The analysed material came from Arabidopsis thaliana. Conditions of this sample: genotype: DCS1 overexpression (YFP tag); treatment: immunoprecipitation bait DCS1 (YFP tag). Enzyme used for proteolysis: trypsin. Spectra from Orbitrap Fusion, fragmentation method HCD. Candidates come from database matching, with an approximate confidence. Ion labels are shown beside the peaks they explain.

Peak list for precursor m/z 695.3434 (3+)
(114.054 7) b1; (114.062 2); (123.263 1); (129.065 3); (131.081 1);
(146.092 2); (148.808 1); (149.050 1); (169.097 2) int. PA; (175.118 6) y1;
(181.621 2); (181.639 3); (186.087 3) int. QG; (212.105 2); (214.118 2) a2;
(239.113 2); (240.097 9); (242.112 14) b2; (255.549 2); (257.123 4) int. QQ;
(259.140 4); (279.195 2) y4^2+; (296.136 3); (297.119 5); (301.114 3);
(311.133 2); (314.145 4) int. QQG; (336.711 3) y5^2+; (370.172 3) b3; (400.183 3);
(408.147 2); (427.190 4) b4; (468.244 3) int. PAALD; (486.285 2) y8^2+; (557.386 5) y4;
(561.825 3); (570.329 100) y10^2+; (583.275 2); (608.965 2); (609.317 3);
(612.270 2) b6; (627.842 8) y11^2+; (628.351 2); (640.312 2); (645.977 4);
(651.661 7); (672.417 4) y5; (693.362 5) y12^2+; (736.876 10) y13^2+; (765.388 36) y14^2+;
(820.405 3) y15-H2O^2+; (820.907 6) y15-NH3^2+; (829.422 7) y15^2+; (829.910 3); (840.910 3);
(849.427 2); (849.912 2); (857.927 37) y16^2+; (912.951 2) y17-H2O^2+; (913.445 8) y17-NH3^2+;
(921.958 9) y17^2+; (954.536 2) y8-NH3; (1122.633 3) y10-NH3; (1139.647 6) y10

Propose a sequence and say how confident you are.
(ac)-AQQGQGSMDPAALDDIIRR
Confidence: 99%

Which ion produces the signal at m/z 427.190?
The peak at m/z 427.190 belongs to b4, i.e. the first 4 residues (AQQG), charge 1+.

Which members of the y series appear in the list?
y1, y4, y5, y8, y10, y11, y12, y13, y14, y15, y16 and y17.

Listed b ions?
b1, b2, b3, b4 and b6.

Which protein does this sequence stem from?
Serine/threonine-protein phosphatase PP1 isozyme 2 (TOPP2, P48482), residues 2 to 20.